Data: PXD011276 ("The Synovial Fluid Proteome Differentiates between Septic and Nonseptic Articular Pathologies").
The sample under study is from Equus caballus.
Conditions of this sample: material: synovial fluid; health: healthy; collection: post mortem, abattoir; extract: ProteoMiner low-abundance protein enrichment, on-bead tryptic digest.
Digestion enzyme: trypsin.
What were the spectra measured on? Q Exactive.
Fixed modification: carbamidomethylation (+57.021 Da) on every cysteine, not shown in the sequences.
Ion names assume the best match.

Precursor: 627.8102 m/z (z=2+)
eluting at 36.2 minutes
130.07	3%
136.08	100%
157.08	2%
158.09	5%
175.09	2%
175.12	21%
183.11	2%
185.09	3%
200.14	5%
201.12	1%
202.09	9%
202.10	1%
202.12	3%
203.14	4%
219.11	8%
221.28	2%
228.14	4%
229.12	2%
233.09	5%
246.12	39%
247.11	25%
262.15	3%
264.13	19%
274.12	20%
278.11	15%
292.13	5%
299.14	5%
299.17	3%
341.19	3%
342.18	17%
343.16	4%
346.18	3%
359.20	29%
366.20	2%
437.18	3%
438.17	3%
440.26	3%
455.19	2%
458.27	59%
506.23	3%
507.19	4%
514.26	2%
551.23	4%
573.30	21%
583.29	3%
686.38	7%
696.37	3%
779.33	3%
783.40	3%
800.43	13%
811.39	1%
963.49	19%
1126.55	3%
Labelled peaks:
136.08	Y immonium
158.09	y1-NH3
175.12	y1
185.09	internal PS
200.14	internal NI-CO
201.12	internal ID-CO
228.14	internal NI
229.12	internal ID
262.15	y2
264.13	a2
274.12	b2-H2O
278.11	internal YN
292.13	b2
341.19	y3-H2O
342.18	y3-NH3
343.16	internal NID
359.20	y3
437.18	b3-H2O
438.17	b3-NH3
440.26	y4-H2O
455.19	b3
458.27	y4
506.23	internal YNID
551.23	b4-H2O
573.30	y5
686.38	y6
779.33	b6-H2O
783.40	y7-NH3
800.43	y7
963.49	y8
1126.55	y9
Plausible peptides:
* QYYNIDVPSR	0.99
Mods: none | Elemental formula: C56H83N15O18 | Error: +1.4 ppm | Bonds covered: 9 of 9 | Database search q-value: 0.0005